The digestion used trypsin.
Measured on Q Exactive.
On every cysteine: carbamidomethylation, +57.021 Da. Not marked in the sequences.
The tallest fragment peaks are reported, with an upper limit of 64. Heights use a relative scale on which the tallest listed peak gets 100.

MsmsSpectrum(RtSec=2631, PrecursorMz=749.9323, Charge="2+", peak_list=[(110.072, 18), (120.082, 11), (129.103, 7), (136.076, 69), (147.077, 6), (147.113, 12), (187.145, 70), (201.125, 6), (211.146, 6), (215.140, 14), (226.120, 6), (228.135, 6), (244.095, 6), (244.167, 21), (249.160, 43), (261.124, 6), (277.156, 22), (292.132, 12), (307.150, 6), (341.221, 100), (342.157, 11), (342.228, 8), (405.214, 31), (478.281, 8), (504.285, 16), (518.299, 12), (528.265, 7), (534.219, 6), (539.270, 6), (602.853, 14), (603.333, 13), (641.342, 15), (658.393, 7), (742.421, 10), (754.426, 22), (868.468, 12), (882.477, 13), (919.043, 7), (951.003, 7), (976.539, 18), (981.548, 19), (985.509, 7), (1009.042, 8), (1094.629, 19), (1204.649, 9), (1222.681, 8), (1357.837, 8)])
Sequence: LYQLLNLHYPPK
Confidence: 99%
PTMs: none; Calculated mass: 1497.8344 Da; Precursor mass error: +10.4 ppm; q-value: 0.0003; Residues the ladder does not order: L1-Y2
Annotation:
y1 +K	147.113
y2 +P	244.167
y3 +P	341.221
y4 +Y	504.285
y5 +H	641.342
y6 +L	754.426
y7 +N	868.468
y8 +L	981.548
y9 +L	1094.629
b2 +LY	277.156
b3 +Q	405.214
b4 +L	518.299
y1-H2O	129.103
y10-NH3^2	603.333
a2	249.160
internal LN	228.135
internal YP	261.124
internal YQ	292.132
internal LNLH	478.281
imm(H)	110.072
imm(Y)	136.076